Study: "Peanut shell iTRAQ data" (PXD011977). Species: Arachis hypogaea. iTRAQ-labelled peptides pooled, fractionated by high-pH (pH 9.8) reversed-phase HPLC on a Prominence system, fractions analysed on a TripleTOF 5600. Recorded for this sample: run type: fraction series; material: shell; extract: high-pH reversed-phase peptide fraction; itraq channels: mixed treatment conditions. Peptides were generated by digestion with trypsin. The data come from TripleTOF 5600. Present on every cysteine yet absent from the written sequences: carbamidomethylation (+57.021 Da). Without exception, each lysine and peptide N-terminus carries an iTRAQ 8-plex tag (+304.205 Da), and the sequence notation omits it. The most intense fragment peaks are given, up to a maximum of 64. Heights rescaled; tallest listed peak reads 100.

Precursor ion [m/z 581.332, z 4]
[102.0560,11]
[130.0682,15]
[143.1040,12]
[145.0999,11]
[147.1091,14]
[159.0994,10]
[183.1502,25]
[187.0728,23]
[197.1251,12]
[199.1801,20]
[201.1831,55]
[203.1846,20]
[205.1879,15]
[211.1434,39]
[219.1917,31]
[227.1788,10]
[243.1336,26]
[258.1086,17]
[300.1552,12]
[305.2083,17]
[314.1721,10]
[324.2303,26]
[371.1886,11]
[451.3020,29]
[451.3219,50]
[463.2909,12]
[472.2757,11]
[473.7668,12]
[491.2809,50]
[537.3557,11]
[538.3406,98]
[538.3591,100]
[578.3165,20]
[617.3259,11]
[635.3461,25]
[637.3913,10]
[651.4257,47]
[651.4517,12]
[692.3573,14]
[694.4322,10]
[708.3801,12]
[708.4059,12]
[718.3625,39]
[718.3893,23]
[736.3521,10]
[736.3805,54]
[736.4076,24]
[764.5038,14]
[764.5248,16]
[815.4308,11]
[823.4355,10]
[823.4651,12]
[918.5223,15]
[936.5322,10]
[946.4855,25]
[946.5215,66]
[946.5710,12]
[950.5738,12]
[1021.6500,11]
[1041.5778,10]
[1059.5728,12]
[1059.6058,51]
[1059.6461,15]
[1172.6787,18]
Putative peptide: WSGTPLLLEAGELLSK
Match confidence: 99%
PTMs: only the fixed ones; Chemical formula: C93[13C]14H176N24[15N]2O30; Theoretical neutral mass: 2321.3456 Da; Matched intensity: 57%; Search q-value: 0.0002; Order taken from the database: P5-L6, G11-E12
Fragment assignments: y2+ = 538.3591, b6+ = 946.5215, b4+ = 736.3805, b7+ = 1059.6058, b1+ = 491.2809, y1+ = 451.3219, y3+ = 651.4257, int(PL) = 211.1434, int(LE) = 243.1336, int(PLL) = 324.2303, b3+ = 635.3461, int(PL-CO) = 183.1502, b4-H2O+ = 718.3893, int(GE) = 187.0728, b2+ = 578.3165, b8+ = 1172.6787, int(EAG) = 258.1086, cleaved tag = 305.2083, y4+ = 764.5248, a6+ = 918.5223, int(GEL) = 300.1552, a1+ = 463.2909, y6+ = 950.5738, b5-H2O+ = 815.4308, b3-H2O+ = 617.3259, int(LEAG) = 371.1886, E immonium = 102.0560, y7+ = 1021.6500, int(PLLLEA) = 637.3913, int(LEA) = 314.1721, b7-H2O+ = 1041.5778